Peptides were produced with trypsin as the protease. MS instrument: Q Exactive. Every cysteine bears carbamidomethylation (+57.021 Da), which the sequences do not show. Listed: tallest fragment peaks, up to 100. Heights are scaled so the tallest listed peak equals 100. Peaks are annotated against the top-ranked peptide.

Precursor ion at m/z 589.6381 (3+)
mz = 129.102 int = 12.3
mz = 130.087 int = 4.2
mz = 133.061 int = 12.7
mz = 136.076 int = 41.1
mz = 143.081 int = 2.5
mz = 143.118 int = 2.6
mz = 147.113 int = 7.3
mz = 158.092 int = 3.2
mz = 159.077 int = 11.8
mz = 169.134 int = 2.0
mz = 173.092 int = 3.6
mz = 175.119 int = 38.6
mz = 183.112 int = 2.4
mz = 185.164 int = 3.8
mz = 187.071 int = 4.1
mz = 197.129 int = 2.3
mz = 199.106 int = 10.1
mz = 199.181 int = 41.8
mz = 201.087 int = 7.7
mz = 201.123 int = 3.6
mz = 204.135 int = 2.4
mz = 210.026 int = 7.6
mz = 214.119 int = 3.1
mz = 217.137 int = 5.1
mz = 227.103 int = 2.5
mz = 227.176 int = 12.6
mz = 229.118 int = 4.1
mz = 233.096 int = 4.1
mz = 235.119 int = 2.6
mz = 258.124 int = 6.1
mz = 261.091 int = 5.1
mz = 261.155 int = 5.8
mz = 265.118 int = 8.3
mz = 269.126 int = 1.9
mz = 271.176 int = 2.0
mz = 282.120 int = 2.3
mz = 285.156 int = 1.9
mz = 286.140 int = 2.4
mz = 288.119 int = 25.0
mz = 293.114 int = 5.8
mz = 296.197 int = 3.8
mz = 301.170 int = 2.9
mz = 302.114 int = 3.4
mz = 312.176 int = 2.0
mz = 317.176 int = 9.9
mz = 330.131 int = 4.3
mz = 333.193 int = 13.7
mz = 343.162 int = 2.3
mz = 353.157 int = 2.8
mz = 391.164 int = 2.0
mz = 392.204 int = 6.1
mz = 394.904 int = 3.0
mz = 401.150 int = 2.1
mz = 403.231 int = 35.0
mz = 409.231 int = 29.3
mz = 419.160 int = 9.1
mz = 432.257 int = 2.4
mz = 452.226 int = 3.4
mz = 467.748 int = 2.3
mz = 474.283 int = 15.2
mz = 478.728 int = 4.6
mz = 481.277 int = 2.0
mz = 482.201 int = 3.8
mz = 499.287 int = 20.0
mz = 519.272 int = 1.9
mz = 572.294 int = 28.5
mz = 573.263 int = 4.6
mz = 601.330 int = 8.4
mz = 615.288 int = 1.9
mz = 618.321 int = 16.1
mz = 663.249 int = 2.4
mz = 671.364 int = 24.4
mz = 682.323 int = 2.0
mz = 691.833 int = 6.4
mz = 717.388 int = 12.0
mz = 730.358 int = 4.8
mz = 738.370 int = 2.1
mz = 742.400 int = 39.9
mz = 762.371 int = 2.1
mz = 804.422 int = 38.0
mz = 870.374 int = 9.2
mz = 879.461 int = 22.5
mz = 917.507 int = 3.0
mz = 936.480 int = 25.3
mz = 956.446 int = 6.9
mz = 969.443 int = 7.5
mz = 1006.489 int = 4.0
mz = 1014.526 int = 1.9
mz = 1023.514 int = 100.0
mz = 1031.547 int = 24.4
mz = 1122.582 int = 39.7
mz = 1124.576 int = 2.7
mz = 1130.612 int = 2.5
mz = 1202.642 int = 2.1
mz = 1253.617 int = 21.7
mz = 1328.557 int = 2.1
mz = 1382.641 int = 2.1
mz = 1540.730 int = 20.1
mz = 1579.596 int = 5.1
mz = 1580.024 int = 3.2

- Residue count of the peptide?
  Peptide length = 16 residues.

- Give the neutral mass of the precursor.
  1765.892 Da, which is the difference m/z − 1.00728 multiplied by 3.

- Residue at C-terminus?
  That is arginine (R).

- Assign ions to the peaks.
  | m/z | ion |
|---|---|
| 175.119 | y1+ +R |
| 312.176 | y2+ +H |
| 409.231 | y3+ +P |
| 572.294 | y4+ +Y |
| 671.364 | y5+ +V |
| 742.400 | y6+ +A |
| 879.461 | y7+ +H |
| 936.480 | y8+ +G |
| 1023.514 | y9+ +S |
| 1122.582 | y10+ +V |
| 1253.617 | y11+ +M |
| 691.833 | y12++ +E |
| 1540.730 | y14+ +SA |
| 227.176 | b2+ +LL |
| 158.092 | y1-NH3+ |
| 392.204 | y3-NH3+ |
| 1006.489 | y9-NH3+ |
| 296.197 | b3-H2O+ |
| 199.181 | a2+ |
| 159.077 | internal SA |
| 173.092 | internal AE-CO |
| 183.112 | internal LS-H2O |
| 201.087 | internal AE |
| 201.123 | internal LS |
| 233.096 | internal EM-CO |
| 235.119 | internal PH |
| 261.091 | internal EM |
| 282.120 | internal SGH |
| 288.119 | internal SAE |
| 353.157 | internal SGHA |
| 419.160 | internal SAEM |
| 136.076 | immonium Y |

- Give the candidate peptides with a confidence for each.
  LLSAEMVSGHAVYPHR [99%]

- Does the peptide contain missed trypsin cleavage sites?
  There are none.